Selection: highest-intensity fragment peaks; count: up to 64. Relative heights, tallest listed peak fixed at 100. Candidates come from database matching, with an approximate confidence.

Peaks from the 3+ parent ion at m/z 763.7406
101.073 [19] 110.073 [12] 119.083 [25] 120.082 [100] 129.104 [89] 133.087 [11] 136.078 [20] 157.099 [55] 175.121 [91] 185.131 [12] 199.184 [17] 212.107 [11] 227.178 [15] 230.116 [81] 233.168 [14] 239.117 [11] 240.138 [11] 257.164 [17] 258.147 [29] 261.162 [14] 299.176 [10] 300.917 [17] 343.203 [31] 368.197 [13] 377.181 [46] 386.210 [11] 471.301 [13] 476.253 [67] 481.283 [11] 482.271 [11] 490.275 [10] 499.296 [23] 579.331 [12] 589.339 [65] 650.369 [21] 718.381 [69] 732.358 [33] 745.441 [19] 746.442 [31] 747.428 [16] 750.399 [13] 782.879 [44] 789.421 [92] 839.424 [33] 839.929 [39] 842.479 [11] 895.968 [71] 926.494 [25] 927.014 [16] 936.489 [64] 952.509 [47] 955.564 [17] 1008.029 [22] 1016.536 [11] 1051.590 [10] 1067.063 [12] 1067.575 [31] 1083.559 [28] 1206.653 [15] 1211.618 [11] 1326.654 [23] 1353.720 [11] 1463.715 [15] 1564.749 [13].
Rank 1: GVTQLIITHDQFFAEIVSDR 99%
Modifications: none | Chemical formula: C103H161N27O32 | Theoretical neutral mass: 2288.1801 Da | Bonds covered: 17 of 19 | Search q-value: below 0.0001 | Neutral mass: 2288.200 Da
Fragment matches: 101.07 -> immonium Q, 110.07 -> immonium H, 120.08 -> immonium F, 129.10 -> a2, 157.10 -> b2, 175.12 -> y1, 199.18 -> LI-CO internal, 227.18 -> LI internal, 230.12 -> y4-NH3++, 239.12 -> TH internal, 240.14 -> b3-H2O, 258.15 -> b3, 343.20 -> TQL internal, 368.20 -> b4-H2O, 377.18 -> y3, 386.21 -> b4, 471.30 -> a5, 476.25 -> y4, 481.28 -> b5-H2O, 482.27 -> b5-NH3, 499.30 -> b5, 589.34 -> y5, 718.38 -> y6, 732.36 -> y12++, 782.88 -> y13++, 789.42 -> y7, 839.42 -> y14++, 839.93 -> y14++ M+1, 895.97 -> y15++, 936.49 -> y8, 952.51 -> y16++, 1008.03 -> y17-NH3++, 1016.54 -> y17++, 1067.06 -> y18++, 1083.56 -> y9, 1206.65 -> b11, 1211.62 -> y10, 1326.65 -> y11, 1353.72 -> b12, 1463.72 -> y12, 1564.75 -> y13

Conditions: Conditions of this sample: material: bacterial cells; medium: meat simulation medium; time: exponential growth phase. The proteins were cleaved with trypsin. Fragmentation: HCD; instrument: Q Exactive HF-X.